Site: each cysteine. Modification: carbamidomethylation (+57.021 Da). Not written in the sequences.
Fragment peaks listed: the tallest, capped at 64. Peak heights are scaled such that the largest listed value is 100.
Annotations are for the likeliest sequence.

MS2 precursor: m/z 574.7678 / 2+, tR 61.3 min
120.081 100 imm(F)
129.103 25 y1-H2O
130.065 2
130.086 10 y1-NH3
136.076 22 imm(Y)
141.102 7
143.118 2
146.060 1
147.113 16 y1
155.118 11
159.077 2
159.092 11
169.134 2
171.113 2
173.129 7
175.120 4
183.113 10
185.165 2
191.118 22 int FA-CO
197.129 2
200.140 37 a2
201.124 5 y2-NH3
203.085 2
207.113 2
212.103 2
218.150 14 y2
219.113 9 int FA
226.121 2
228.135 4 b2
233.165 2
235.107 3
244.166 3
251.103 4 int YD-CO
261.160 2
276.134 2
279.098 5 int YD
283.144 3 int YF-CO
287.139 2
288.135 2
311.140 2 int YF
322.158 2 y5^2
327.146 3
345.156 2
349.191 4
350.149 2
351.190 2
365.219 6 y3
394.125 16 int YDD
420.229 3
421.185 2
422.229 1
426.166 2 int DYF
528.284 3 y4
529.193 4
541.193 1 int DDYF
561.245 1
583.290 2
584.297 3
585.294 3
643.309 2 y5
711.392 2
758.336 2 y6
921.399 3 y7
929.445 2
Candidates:
* NIYDDYFAK, 99%
Modifications: none | Formula: C54H73N11O17 | Monoisotopic mass: 1147.5186 Da | Error: +2.1 ppm | Intensity explained: 72% | Bonds covered: 7 of 8 | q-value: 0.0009 | Protein: DUF4241 domain-containing protein (TDE_0523, Q73QC0) | Species: Treponema denticola | Measured neutral mass: 1147.521 Da | Residues the ladder does not order: N1-I2

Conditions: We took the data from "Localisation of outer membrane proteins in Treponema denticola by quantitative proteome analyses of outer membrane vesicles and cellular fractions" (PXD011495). The origin of the sample is Treponema denticola ATCC 35405. Sample conditions: strain: ATCC 35405. The proteins underwent trypsin digestion. Acquisition: HCD on Q Exactive.